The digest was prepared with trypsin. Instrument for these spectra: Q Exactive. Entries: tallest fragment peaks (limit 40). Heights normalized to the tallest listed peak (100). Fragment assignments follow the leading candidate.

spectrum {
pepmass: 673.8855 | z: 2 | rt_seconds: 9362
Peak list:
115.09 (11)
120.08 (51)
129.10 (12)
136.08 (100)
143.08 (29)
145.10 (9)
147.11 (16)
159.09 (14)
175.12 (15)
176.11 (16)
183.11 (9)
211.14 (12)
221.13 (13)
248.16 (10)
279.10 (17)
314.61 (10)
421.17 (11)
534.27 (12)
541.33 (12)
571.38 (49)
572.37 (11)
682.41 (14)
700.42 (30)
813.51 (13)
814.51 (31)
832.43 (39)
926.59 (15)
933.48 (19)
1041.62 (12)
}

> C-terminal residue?
K, that is, lysine.

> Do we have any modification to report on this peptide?
None.

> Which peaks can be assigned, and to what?
147.11 = y1 +K, 248.16 = y2 +T, 571.38 = y5 +PII, 700.42 = y6 +E, 813.51 = y7 +I, 926.59 = y8 +L, 1041.62 = y9 +D, 143.08 = b2 +AA, 421.17 = b4 +YD, 129.10 = y1-H2O, 682.41 = y6-H2O, 115.09 = a2, 211.14 = internal PI, 279.10 = internal YD, 136.08 = Imm-Y

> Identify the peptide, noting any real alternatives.
AAYDLIEPIITK
Chance of being right: 0.90

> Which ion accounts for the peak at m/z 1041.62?
At m/z 1041.62 the ion is y9, which denotes the last 9 residues (DLIEPIITK), charge 1+.

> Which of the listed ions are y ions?
y1, y2, y5, y6, y7, y8 and y9.

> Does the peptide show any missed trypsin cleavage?
No missed sites.

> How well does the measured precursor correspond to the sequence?
By calculation the m/z is 673.8819, which means an error of +5.3 ppm.